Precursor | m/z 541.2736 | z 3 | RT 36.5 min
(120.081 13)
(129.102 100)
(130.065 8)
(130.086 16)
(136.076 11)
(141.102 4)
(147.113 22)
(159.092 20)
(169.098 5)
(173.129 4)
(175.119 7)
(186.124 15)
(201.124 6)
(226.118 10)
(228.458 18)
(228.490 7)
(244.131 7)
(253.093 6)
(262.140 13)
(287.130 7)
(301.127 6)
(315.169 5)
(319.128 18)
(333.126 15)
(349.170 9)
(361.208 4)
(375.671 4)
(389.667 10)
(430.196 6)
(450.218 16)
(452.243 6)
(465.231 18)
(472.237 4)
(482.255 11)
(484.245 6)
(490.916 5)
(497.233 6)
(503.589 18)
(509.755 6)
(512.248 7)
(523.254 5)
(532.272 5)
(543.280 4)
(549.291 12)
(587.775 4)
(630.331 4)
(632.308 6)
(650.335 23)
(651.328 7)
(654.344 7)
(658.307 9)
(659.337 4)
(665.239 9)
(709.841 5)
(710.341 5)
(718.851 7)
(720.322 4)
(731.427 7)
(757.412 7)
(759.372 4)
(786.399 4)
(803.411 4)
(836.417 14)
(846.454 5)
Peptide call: GKEDLDKWTVTSDK, probability 99%
Mods: none
Elemental formula: C70H112N18O26
Monoisotopic mass: 1620.7995 Da
Intensity explained: 49%
Bonds covered: 12 of 13
Protein: Complex I intermediate-associated protein 30, mitochondrial (NDUFAF1, Q9Y375)
Protein positions: 129-142
Taxon: Homo sapiens
Order taken from the database: G1-K2
Labelled peaks:
(120.081 13) none
(129.102 100) y1-H2O
(130.065 8) none
(130.086 16) y1-NH3
(136.076 11) none
(141.102 4) none
(147.113 22) y1
(159.092 20) imm. W
(169.098 5) b2-NH3
(173.129 4) none
(175.119 7) none
(186.124 15) b2
(201.124 6) none
(226.118 10) none
(228.458 18) none
(228.490 7) none
(244.131 7) y2-H2O
(253.093 6) none
(262.140 13) y2
(287.130 7) none
(301.127 6) none
(315.169 5) b3
(319.128 18) none
(333.126 15) none
(349.170 9) y3
(361.208 4) none
(375.671 4) none
(389.667 10) none
(430.196 6) b4
(450.218 16) y4
(452.243 6) none
(465.231 18) none
(472.237 4) none
(482.255 11) none
(484.245 6) none
(490.916 5) none
(497.233 6) none
(503.589 18) none
(509.755 6) none
(512.248 7) none
(523.254 5) none
(532.272 5) none
(543.280 4) b5
(549.291 12) y5
(587.775 4) none
(630.331 4) none
(632.308 6) none
(650.335 23) y6
(651.328 7) none
(654.344 7) none
(658.307 9) b6
(659.337 4) none
(665.239 9) none
(709.841 5) y12-H2O 2+
(710.341 5) y12-NH3 2+
(718.851 7) y12 2+
(720.322 4) none
(731.427 7) none
(757.412 7) none
(759.372 4) none
(786.399 4) b7
(803.411 4) none
(836.417 14) y7
(846.454 5) none

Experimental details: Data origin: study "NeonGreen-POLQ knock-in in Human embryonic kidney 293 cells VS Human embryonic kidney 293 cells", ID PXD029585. The sample was taken from Homo sapiens. Sample conditions: strain: HEK-293T; material: nuclear extract; extract: mNeonGreen-Trap immunoprecipitation. Digestion of the proteins employed trypsin. MS2 spectra: HCD, acquired on Orbitrap Exploris 480.